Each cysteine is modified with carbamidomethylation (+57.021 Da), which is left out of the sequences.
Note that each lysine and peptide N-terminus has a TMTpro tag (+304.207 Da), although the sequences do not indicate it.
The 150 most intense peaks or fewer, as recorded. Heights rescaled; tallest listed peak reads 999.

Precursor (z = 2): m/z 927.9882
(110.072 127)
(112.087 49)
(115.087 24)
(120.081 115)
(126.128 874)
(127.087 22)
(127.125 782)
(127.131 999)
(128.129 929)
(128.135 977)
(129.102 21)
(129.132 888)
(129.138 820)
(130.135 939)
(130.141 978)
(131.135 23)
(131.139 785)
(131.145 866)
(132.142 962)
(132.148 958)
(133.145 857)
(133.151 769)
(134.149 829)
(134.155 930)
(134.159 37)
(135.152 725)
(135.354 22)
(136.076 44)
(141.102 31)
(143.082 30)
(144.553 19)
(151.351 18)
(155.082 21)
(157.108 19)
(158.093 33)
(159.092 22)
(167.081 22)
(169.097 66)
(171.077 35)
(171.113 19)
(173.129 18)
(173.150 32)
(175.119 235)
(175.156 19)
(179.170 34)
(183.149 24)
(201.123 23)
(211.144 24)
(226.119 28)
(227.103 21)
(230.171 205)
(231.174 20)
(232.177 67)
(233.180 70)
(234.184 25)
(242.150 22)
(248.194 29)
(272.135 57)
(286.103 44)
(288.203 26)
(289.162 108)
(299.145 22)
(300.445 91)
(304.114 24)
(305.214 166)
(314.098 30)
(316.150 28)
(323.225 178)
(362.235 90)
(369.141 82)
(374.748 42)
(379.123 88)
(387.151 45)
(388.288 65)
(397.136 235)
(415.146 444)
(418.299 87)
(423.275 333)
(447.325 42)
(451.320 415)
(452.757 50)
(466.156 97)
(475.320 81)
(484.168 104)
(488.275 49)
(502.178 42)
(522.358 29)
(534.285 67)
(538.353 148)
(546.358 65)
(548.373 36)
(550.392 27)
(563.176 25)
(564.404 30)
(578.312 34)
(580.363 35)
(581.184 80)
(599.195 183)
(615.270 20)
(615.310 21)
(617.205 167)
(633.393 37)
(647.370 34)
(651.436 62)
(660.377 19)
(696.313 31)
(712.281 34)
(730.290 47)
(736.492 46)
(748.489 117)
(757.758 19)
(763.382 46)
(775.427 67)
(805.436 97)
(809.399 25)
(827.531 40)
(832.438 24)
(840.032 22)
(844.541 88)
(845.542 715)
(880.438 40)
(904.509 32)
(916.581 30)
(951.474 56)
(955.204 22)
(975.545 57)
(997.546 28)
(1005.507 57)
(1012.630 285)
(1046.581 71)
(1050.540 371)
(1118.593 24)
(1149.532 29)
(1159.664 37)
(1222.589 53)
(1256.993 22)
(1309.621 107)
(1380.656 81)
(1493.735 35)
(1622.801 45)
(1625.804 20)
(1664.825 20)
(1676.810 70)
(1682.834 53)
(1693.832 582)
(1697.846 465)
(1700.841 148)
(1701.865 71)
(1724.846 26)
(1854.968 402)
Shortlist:
- GLASGDVAAIFMENR: 0.99
Molecular formula: C74[13C]7H132N20[15N]2O25S
Precursor mass error: -0.6 ppm
Backbone bonds with an ion: 11 of 14
Protein match: Long-chain fatty acid transport protein 4 (SLC27A4, Q6P1M0)
Species: Homo sapiens
Order not fixed by the main ion series: G5-D6, F11-E13
Fragment ions:
- R-NH3 immonium, 112.087
- F immonium, 120.081
- reporter, 126.128
- reporter, 127.125
- reporter, 127.131
- reporter, 128.129
- reporter, 128.135
- reporter, 129.132
- reporter, 129.138
- reporter, 130.135
- reporter, 130.141
- reporter, 131.135
- reporter, 131.139
- reporter, 131.145
- reporter, 132.142
- reporter, 132.148
- reporter, 133.145
- reporter, 133.151
- reporter, 134.149
- reporter, 134.155
- reporter, 134.159
- reporter, 135.152
- y1-H2O, 157.108
- y1-NH3, 158.093
- y1, 175.119
- y2-NH3, 272.135
- y2, 289.162
- whole tag, 305.214
- b1, 362.235
- a2, 447.325
- b2, 475.320
- b3, 546.358
- b4, 633.393
- y5, 696.313
- b6, 805.436
- y6, 809.399
- y7, 880.438
- b7, 904.509
- y8, 951.474
- b8, 975.545
- b9, 1046.581
- y9, 1050.540
- b10, 1159.664
- y11, 1222.589
- y12, 1309.621
- y13, 1380.656
- y14, 1493.735
- precursor, 1854.968

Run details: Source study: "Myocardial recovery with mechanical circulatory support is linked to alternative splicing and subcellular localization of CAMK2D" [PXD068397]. Derived from Homo sapiens. Protease used: trypsin. The data come from Q Exactive HF-X. These are deconvoluted peaks, so an ion of higher charge, the precursor included, can appear at its 1+ m/z.